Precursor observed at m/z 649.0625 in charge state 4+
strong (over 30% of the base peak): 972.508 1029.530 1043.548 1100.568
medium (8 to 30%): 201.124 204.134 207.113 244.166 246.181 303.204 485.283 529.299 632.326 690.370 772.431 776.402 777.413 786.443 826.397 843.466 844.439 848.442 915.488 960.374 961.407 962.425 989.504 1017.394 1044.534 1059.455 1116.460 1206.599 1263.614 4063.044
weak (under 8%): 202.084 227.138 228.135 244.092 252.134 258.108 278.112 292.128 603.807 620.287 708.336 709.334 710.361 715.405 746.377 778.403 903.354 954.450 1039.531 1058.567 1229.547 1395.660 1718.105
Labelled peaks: y(2) (246.181), internal AGE (258.108), internal YGG (278.112), internal YAG (292.128), y(11)^2 (603.807), y(14)^2 (710.361), y(6) (715.405), y(7) (786.443), y(8) (915.488), y(9) (972.508), y(10) (1043.548), y(11) (1206.599)
Best hit: (cam)-SAINETHSNYGGVYAGEASRPEVK - doubtful, 15% or SAINETH(cam)SNYGGVYAGEASRPEVK - doubtful, 15%
The fragments leave the site open.

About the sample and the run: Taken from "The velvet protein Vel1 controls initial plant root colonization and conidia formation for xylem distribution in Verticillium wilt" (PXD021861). The sample was prepared from Verticillium dahliae JR2. Mycelium grown 72 h in potato dextrose medium; lysate GFP-Trap pull-down, glycine elution, chloroform-methanol precipitation, RapiGest, trypsin digestion, StageTip cleanup; nanoLC on PepMap C18 50 cm column, Q Exactive HF, HCD, label-free quantification. Experimental condition: strain: JR2; material: mycelium; medium: potato dextrose medium; time: 72 h growth; extract: GFP-Trap affinity pull-down. Proteins were proteolysed with trypsin. Acquisition instrument: Q Exactive HF. These are deconvoluted peaks, so an ion of higher charge, the precursor included, can appear at its 1+ m/z.